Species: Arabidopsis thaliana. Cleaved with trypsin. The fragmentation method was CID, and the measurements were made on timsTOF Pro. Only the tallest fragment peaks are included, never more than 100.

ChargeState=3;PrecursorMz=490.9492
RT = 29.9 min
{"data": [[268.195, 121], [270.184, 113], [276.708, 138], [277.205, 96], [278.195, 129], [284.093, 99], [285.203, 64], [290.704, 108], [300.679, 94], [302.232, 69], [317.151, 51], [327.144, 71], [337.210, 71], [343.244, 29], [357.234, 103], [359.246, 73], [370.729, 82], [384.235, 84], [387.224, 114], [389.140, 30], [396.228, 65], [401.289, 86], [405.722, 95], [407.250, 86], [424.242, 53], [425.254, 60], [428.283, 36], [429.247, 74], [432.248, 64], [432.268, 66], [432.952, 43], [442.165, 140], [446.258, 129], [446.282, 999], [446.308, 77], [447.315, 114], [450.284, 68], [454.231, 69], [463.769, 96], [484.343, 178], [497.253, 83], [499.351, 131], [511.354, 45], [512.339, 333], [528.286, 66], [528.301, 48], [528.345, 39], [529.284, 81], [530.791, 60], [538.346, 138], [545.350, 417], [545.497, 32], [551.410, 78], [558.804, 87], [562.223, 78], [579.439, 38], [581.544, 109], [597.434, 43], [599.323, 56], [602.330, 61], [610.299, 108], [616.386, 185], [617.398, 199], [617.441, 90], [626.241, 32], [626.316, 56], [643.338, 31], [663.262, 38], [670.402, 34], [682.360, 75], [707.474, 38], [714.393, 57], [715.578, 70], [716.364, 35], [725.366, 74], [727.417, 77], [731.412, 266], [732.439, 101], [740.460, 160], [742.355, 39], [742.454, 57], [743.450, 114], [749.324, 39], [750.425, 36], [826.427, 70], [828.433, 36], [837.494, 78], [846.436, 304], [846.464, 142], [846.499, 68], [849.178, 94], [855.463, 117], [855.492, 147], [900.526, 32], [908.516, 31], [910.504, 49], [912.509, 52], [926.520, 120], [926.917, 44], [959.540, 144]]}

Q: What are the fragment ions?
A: b2 (285.203), y3 (359.246), b6²⁺ (370.729), y4-NH3 (429.247), y4 (446.282), b8²⁺ (463.769), a4 (484.343), b4 (512.339), y5 (545.350), y6 (616.386), y7-NH3 (714.393), y7 (731.412), b6 (740.460), y8-H2O (828.433), y8 (846.436), b7 (855.463), b8-H2O (908.516), b8 (926.520), y9 (959.540)

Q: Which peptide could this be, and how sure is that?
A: RKQVLDDAVSALR
P(correct): 0.99

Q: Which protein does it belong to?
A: Peroxisomal 2,4-dienoyl-CoA reductase [(3E)-enoyl-CoA-producing] (At3g12800, Q9LTV6), residues 45 to 57; it is shared, with other genes numbering 2.

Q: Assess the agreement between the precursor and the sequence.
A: The expected m/z is 490.9511, making the error -3.8 ppm.

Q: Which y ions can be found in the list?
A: y3, y4, y5, y6, y7, y8 and y9.